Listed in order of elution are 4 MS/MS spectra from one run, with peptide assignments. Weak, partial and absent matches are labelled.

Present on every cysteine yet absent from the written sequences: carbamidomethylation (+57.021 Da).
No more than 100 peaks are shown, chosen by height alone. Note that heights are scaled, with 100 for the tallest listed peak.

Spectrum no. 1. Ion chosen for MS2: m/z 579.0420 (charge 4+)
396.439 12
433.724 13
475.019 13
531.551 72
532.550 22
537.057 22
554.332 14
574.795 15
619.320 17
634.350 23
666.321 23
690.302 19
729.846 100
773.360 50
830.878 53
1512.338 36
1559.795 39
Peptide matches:
* NTKPLVDSPVREDEENDTVR, about even
Labelled peaks: 729.85 (y_12++) | 773.36 (y_13++ +S) | 830.88 (y_14++ +D) | 554.33 (b_5)

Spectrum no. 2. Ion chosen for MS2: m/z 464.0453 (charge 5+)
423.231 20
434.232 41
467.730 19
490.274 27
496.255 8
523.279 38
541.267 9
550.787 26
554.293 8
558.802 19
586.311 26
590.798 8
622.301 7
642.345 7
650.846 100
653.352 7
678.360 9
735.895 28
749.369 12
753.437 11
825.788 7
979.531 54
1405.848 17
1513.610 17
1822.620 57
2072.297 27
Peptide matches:
* VSHVYYPGLPSHPEHELAKR, highly likely
PTMs: none | Chemical formula: C106H158N30O29 | Intensity explained: 62%
Labelled peaks: 753.44 (y_6) | 979.53 (y_8 +PE) | 490.27 (y_8++) | 558.80 (y_9++ +H) | 650.85 (y_11++ +PS) | 434.23 (y_11+++) | 735.90 (y_13++ +GL) | 523.28 (y_14+++ +P) | 423.23 (b_4) | 586.31 (b_5 +Y) | 749.37 (b_6 +Y)

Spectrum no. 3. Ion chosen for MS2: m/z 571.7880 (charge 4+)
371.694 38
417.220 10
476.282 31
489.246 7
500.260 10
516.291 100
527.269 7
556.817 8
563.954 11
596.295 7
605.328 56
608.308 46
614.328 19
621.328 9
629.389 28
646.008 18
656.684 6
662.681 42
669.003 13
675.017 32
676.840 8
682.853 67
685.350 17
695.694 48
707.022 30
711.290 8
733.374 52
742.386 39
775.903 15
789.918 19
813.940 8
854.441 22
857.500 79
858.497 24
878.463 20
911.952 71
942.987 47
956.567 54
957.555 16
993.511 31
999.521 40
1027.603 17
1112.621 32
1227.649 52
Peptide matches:
* FNSLDELTHDLGSLHELSTR, almost certain
PTMs: none | Chemical formula: C98H154N28O35 | Intensity explained: 50%
Labelled peaks: 476.28 (y_4) | 605.33 (y_5 +E) | 742.39 (y_6 +H) | 371.69 (y_6++) | 999.52 (y_9 +GSL) | 500.26 (y_9++) | 1112.62 (y_10 +L) | 556.82 (y_10++) | 1227.65 (y_11 +D) | 614.33 (y_11++) | 682.85 (y_12++ +H) | 733.37 (y_13++ +T) | 489.25 (y_13+++) | 789.92 (y_14++ +L) | 854.44 (y_15++ +E) | 911.95 (y_16++ +D) | 608.31 (y_16+++) | 646.01 (y_17+++ +L) | 675.02 (y_18+++ +S)

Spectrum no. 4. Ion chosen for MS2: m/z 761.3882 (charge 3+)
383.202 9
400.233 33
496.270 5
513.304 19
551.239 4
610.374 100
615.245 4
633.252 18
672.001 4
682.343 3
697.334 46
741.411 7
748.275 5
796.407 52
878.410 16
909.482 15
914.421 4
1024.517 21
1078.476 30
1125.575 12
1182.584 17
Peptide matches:
* ALSQIIDPDFGTDIVSCGFVK, highly likely
PTMs: only the fixed ones | Chemical formula: C102H160N24O33S | Intensity explained: 50% | Protein match: Fe-S cluster assembly factor HCF101, chloroplastic (HCF101, Q6STH5)
Labelled peaks: 697.33 (y_6) | 796.41 (y_7 +V) | 909.48 (y_8 +I) | 1024.52 (y_9 +D) | 1125.58 (y_10 +T) | 1182.58 (y_11 +G) | 513.30 (b_5) | 741.41 (b_7 +ID) | 496.27 (b_5-NH3) | 633.25 (int(PDFGTD))

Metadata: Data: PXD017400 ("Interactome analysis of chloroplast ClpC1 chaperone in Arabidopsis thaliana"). Material from Arabidopsis thaliana was analysed. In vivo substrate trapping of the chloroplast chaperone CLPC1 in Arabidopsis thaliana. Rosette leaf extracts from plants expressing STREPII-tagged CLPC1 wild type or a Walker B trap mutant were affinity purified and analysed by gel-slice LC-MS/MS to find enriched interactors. The sample: material: rosette leaf, StrepTactin affinity eluate. Cleaved with trypsin. Which instrument? Q Exactive.